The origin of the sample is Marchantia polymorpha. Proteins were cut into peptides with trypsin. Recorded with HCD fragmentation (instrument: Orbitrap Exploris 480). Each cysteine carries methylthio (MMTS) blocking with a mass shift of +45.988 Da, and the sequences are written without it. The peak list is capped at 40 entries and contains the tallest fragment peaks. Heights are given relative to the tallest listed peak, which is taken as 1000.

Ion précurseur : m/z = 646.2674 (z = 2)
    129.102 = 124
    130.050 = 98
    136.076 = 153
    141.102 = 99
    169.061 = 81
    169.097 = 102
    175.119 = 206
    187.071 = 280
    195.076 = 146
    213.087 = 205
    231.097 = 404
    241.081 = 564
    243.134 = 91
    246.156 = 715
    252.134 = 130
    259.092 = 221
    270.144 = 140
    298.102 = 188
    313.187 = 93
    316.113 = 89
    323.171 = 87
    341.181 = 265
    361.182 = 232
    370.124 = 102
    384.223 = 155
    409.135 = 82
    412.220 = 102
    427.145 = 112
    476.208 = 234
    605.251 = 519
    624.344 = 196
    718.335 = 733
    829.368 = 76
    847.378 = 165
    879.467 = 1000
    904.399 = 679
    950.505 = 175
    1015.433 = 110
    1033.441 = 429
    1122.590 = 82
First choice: EEEGELEDDAR [0.99]
Modified residues: none | Formula: C50H78N14O26 | Matched intensity: 64% | Bond coverage: 9 of 10 | Order taken from the database: none
Explained peaks: y6 at 718.335; y2 at 246.156; y8 at 904.399; b2-H2O at 241.081; y5 at 605.251; y9 at 1033.441; a2 at 231.097; internal-EG at 187.071; y4 at 476.208; y3 at 361.182; b2 at 259.092; y1 at 175.119; internal-EEG-H2O at 298.102; y7 at 847.378; b4-H2O at 427.145; y9-H2O at 1015.433; b3-H2O at 370.124; internal-EL at 243.134; internal-EEG at 316.113; internal-EG-H2O at 169.061; y7-H2O at 829.368
Apparently also in the isolation window: APTAAPSAPPSAPR, charge 2, m/z 645.84; its peaks: b2 at 169.097; b3 at 270.144; b4 at 341.181; b5 at 412.220; y6 at 624.344; y9 at 879.467; y10 at 950.505; y12 at 1122.590